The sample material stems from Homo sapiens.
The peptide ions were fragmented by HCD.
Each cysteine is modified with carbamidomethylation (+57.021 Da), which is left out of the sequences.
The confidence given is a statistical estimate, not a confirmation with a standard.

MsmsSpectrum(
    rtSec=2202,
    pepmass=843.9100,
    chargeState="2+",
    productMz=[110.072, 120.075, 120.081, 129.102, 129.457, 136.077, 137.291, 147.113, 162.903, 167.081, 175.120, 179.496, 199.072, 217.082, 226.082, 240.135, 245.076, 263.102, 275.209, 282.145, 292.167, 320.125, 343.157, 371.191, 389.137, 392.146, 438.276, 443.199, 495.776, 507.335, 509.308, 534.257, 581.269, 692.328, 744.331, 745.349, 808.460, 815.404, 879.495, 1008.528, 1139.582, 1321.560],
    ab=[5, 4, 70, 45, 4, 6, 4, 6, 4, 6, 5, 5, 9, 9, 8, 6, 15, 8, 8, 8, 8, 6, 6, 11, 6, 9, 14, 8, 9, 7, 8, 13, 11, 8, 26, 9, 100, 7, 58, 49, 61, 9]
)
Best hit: VGFN[Deamidated]EMEAPTTAYKK
Confidence in the match: 0.85
Competing matches: VGFNEMEAPTTAYKK with an M+1 precursor (0.10)
Calculated monoisotopic mass: 1685.7971 Da; Intensity explained: 75%; Backbone bonds with an ion: 9 of 14; Organism: Homo sapiens; Neutral mass: 1685.805 Da; Residues the ladder does not order: V1-F3, N4-E5, P9-T11
Peak labels for the first candidate:
ion	m/z
y1	147.113
y2	275.209
y3	438.276
y4	509.308
y7	808.460
y8	879.495
y9	1008.528
y10	1139.582
y12(2+)	692.328
a2	129.102
internal N[Deamidated]E-28	217.082
internal N[Deamidated]E	245.076
internal FN[Deamidated]	263.102
internal YK	292.167
internal GFN[Deamidated]	320.125
internal APTT	371.191
internal FN[Deamidated]E	392.146
internal PTTAY	534.257
F immonium	120.081
Y immonium	136.077